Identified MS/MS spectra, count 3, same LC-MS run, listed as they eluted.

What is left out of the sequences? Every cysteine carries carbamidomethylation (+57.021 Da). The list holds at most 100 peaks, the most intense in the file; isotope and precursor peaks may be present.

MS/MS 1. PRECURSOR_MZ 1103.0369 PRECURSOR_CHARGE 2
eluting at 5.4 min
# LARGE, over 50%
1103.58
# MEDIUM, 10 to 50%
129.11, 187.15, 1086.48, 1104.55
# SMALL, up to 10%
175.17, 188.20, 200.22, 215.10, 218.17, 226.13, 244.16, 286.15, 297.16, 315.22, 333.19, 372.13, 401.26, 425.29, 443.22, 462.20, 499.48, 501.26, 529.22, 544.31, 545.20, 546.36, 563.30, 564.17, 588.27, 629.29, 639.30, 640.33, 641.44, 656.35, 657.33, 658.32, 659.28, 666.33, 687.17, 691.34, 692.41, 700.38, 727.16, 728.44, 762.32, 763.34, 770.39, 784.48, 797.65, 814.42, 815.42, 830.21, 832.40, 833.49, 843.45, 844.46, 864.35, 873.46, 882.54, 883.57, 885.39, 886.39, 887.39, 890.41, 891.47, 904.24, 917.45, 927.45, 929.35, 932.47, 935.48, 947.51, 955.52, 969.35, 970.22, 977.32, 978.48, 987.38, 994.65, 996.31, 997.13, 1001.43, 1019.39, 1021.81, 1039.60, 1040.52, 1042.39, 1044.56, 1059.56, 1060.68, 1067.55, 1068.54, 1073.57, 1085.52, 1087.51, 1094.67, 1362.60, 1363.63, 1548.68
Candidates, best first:
  TIADKQADTNQEQAKTEDAK, 99%
Precursor mass error: +1.6 ppm
Assigned peaks:
218.17  y2 +AK
333.19  y3 +D
462.20  y4 +E
563.30  y5 +T
691.34  y6 +K
762.32  y7 +A
890.41  y8 +Q
1019.39  y9 +E
1362.60  y12 +TNQ
1548.68  y14 +AD
215.10  b2 +TI
286.15  b3 +A
401.26  b4 +D
529.22  b5 +K
657.33  b6 +Q
728.44  b7 +A
843.45  b8 +D
129.11  y1-H2O
545.20  y5-H2O
873.46  y8-NH3
1001.43  y9-H2O
639.30  b6-H2O
927.45  b9-NH3
187.15  a2
501.26  a5
629.29  a6
700.38  a7
564.17  y5 isotope
658.32  b6 isotope
692.41  y6 isotope
763.34  y7 isotope
1363.63  y12 isotope

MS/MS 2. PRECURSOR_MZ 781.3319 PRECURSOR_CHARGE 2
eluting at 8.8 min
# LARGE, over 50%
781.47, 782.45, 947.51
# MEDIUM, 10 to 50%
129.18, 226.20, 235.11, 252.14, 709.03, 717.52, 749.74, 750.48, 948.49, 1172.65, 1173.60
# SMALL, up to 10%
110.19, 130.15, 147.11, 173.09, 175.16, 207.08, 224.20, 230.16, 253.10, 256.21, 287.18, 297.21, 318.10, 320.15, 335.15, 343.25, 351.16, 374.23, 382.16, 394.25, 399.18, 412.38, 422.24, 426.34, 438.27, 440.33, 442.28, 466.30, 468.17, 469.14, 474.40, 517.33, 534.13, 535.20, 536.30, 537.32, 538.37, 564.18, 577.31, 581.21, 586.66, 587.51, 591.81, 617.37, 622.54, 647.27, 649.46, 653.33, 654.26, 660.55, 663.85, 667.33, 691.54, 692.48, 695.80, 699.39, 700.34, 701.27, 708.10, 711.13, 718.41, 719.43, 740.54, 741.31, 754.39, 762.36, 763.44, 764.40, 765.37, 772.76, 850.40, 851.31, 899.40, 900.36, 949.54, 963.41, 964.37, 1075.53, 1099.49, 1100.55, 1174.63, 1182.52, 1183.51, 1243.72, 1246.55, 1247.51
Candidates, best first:
  NHM(+15.99)SLHDLCSGM(+15.99)K, 99%
Precursor mass error: +0.6 ppm
Assigned peaks:
147.11  y1 +K
351.16  y3 +GM(+15.99)
438.27  y4 +S
711.13  y6 +LC
963.41  y8 +HD
252.14  b2 +NH
399.18  b3 +M(+15.99)
129.18  y1-H2O
235.11  b2-NH3
382.16  b3-NH3
468.17  b4-H2O
224.20  a2
110.19  H immonium

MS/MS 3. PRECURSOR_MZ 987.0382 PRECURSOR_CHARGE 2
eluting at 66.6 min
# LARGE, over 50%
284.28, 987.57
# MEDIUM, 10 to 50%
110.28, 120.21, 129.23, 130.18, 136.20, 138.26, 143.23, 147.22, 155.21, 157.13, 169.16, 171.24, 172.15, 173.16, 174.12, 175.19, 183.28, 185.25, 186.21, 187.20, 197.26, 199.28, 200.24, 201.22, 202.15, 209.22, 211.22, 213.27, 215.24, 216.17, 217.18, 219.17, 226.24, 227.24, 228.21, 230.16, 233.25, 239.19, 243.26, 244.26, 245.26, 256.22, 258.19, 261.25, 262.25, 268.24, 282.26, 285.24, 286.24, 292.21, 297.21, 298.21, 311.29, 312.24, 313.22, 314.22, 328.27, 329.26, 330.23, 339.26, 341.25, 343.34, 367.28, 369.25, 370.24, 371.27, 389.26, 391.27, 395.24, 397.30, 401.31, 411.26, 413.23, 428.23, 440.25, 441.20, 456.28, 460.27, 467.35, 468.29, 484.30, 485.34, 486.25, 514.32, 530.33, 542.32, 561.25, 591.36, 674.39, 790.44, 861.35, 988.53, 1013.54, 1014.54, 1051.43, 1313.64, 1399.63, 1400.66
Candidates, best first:
  GIIIISSEM(+15.99)PELLGITDR, 90%
Precursor mass error: +3.4 ppm
Assigned peaks:
175.19  y1 +R
391.27  y3 +TD
561.25  y5 +GI
674.39  y6 +L
1013.54  y9 +PEL
171.24  b2 +GI
284.28  b3 +I
397.30  b4 +I
157.13  y1-H2O
143.23  a2
256.22  a3
1014.54  y9 isotope

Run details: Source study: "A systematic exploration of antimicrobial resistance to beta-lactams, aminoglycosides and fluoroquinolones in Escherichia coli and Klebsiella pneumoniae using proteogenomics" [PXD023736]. Material from Escherichia coli was analysed. Sample details: material: cell pellet; medium: Mueller-Hinton II broth; time: overnight culture. Proteolysis was carried out with trypsin. Instrument used: Orbitrap Fusion Lumos. Fragmentation used: HCD. Fragment masses are of low resolution, good to about 0.5 m/z.